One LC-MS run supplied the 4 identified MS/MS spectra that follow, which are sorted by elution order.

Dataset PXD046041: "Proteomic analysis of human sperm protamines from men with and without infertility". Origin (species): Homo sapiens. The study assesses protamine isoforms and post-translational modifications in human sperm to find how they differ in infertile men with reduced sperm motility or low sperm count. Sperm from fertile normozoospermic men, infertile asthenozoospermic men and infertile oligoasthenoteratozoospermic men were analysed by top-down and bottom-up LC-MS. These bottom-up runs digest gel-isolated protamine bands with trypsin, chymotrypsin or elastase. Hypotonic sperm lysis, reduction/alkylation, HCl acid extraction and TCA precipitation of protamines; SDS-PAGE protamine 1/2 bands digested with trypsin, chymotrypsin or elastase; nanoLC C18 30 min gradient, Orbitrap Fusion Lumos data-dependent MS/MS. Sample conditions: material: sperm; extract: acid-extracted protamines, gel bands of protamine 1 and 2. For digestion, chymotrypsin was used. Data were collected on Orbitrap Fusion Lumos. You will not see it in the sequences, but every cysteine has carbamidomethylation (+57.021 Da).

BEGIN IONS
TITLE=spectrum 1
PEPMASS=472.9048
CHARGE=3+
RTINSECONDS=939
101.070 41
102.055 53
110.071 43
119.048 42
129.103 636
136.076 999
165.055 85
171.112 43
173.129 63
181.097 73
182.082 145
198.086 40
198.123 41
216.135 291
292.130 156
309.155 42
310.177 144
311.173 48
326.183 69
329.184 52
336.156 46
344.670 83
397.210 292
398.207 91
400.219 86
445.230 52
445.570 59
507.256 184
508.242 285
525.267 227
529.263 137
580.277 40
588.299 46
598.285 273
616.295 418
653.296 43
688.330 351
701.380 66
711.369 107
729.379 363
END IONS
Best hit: KAEAESLYQSKY
Confidence: secure, 99%
Modifications: none; Chemical formula: C63H97N15O22; Calculated monoisotopic mass: 1415.6933 Da; Matched intensity: 78%; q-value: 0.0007; Neutral mass: 1415.693 Da; Peptide ends: one end was not made by the enzyme
Peaks accounted for:
182.082,y1+
310.177,y2+
397.210,y3+
525.267,y4+
688.330,y5+
344.670,y5++
329.184,b3+
400.219,b4+
529.263,b5+
616.295,b6+
729.379,b7+
507.256,y4-H2O+
508.242,y4-NH3+
336.156,y5-NH3++
311.173,b3-H2O+
598.285,b6-H2O+
711.369,b7-H2O+
588.299,a6+
701.380,a7+
198.123,internal SK-H2O
216.135,internal SK
292.130,internal YQ
101.070,immonium Q
102.055,immonium E
136.076,immonium Y

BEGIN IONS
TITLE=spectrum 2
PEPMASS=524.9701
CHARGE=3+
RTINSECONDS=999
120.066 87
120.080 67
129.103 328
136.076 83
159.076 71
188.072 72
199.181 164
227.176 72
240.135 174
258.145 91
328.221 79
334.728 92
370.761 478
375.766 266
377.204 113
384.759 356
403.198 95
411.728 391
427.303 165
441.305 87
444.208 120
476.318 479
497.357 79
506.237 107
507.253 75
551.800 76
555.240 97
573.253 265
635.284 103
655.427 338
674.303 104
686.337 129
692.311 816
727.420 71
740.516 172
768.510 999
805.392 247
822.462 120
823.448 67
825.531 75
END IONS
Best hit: KRLVSALIGEEKET
Confidence: secure, 99%
Modifications: none; Chemical formula: C68H121N19O23; Calculated monoisotopic mass: 1571.8883 Da; Matched intensity: 58%; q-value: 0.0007; Neutral mass: 1571.888 Da; Peptide ends: one end was not made by the enzyme
Peaks accounted for:
120.066,y1+
377.204,y3+
506.237,y4+
635.284,y5+
692.311,y6+
805.392,y7+
403.198,y7++
497.357,b4+
655.427,b6+
328.221,b6++
768.510,b7+
384.759,b7++
441.305,b8++
727.420,b13++
674.303,y6-H2O+
740.516,a7+
159.076,internal SA
199.181,internal LI-CO
227.176,internal LI
240.135,internal EK-H2O
258.145,internal EK
444.208,internal GEEK

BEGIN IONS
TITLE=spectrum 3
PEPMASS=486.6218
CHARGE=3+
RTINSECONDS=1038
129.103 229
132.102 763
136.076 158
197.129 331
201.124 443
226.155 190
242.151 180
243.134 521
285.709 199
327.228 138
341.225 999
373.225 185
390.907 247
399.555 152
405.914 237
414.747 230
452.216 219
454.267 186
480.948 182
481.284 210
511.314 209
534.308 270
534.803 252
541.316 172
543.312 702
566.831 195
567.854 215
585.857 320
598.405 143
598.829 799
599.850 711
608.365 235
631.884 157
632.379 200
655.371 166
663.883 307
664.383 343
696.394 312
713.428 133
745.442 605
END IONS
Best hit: KRVTIM[+15.9949]PKDIQL
Confidence: probable, 90%
Modifications: oxidation on M6; Chemical formula: C64H116N18O18S; Calculated monoisotopic mass: 1456.8436 Da; Matched intensity: 55%; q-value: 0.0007; Neutral mass: 1456.844 Da; Peptide ends: one end was not made by the enzyme
Peaks accounted for:
132.102,y1+
713.428,y6+
598.405,b5+
745.442,b6+
373.225,b6++
543.312,b9++
599.850,b10++
663.883,b11++
242.151,y2-H2O+
243.134,y2-NH3+
696.394,y6-NH3+
534.308,b9-H2O++
534.803,b9-NH3++
655.371,b11-NH3++
480.948,parent-NH3+++
201.124,internal VT
226.155,internal PK
454.267,internal PKDI
481.284,parent-NH3+++ isotope
664.383,b11++ isotope

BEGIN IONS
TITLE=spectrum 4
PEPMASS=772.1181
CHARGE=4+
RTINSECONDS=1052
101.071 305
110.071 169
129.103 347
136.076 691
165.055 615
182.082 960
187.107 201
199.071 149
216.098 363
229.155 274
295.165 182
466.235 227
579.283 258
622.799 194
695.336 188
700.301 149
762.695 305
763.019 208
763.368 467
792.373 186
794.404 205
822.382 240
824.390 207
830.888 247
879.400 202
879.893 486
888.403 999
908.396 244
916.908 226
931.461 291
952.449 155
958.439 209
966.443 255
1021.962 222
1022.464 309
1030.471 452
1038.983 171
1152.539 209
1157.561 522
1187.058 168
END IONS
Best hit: QSSSTEERRLHYGEN[+0.9840]GVQKDVSQSSIY
Confidence: probable, 85%
Lower-ranked matches: other (outside chance, 15%)
Modifications: deamidation on N15; Chemical formula: C128H201N39O50; Calculated monoisotopic mass: 3084.4384 Da; Matched intensity: 62%; Neutral mass: 3084.443 Da
Peaks accounted for:
182.082,y1+
295.165,y2+
216.098,b2+
830.888,b14++
888.403,b15++
916.908,b16++
966.443,b17++
1030.471,b18++
579.283,y5-H2O+
199.071,b2-NH3+
1157.561,b10-NH3+
822.382,b14-NH3++
879.400,b15-H2O++
879.893,b15-NH3++
908.396,b16-NH3++
1021.962,b18-NH3++
101.071,a1+
187.107,internal VS
110.071,immonium H
136.076,immonium Y
1022.464,b18-NH3++ isotope